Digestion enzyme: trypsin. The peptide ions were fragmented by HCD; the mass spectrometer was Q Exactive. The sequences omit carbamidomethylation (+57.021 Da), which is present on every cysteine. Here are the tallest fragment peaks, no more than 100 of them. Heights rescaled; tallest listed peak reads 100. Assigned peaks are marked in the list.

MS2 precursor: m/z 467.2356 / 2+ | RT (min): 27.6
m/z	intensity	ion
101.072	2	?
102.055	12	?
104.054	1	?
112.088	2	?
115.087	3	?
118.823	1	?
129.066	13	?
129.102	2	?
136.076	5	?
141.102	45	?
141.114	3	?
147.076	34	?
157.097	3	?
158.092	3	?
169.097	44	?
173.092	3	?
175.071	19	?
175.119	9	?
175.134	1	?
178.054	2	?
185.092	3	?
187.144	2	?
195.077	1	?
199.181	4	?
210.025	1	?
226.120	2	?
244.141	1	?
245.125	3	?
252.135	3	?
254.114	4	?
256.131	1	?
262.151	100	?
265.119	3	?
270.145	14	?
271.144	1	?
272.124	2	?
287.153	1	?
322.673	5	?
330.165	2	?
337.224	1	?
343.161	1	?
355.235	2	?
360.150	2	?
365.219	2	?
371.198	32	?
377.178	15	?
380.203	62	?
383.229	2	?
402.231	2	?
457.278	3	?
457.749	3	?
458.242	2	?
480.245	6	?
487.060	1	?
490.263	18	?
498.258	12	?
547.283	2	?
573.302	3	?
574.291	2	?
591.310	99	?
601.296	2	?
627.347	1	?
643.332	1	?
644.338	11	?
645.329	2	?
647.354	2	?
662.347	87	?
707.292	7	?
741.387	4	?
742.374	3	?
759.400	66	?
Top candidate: not identified